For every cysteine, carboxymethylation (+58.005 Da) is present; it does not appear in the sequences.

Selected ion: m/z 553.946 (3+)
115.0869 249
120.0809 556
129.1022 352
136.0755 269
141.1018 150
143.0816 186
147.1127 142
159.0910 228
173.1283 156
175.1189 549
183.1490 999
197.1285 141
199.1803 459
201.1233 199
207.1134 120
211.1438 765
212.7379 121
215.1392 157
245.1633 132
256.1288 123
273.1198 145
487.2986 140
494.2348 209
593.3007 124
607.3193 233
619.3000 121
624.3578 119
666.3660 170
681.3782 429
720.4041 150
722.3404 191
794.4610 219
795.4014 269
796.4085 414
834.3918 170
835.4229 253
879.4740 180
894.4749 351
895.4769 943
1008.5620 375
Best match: AAQYACSLLGHALQR 90%
Mods: only the fixed ones
Theoretical neutral mass: 1658.8199 Da
Backbone bonds with an ion: 6 of 14
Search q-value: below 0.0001
Precursor neutral mass: 1658.816 Da
Residues whose order the peaks leave open: Q3-L8, A12-Q14
Identified fragments:
115.0869 249 a2
120.0809 556 ?
129.1022 352 ?
136.0755 269 Y immonium
141.1018 150 ?
143.0816 186 b2
147.1127 142 ?
159.0910 228 ?
173.1283 156 ?
175.1189 549 y1
183.1490 999 ?
197.1285 141 ?
199.1803 459 ?
201.1233 199 ?
207.1134 120 ?
211.1438 765 ?
212.7379 121 ?
215.1392 157 ?
245.1633 132 ?
256.1288 123 ?
273.1198 145 ?
487.2986 140 y4
494.2348 209 ?
593.3007 124 ?
607.3193 233 ?
619.3000 121 ?
624.3578 119 y5
666.3660 170 ?
681.3782 429 y6
720.4041 150 ?
722.3404 191 ?
794.4610 219 y7
795.4014 269 ?
796.4085 414 ?
834.3918 170 ?
835.4229 253 ?
879.4740 180 ?
894.4749 351 ?
895.4769 943 ?
1008.5620 375 ?

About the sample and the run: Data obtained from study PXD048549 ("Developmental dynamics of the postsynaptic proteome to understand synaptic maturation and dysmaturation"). The study covers Callithrix jacchus and Mus musculus. Sample conditions: health: normal; time: adult; extract: postsynaptic density fraction. Protein cleavage by trypsin. Mass spectrometer Q Exactive HF-X, fragmentation HCD.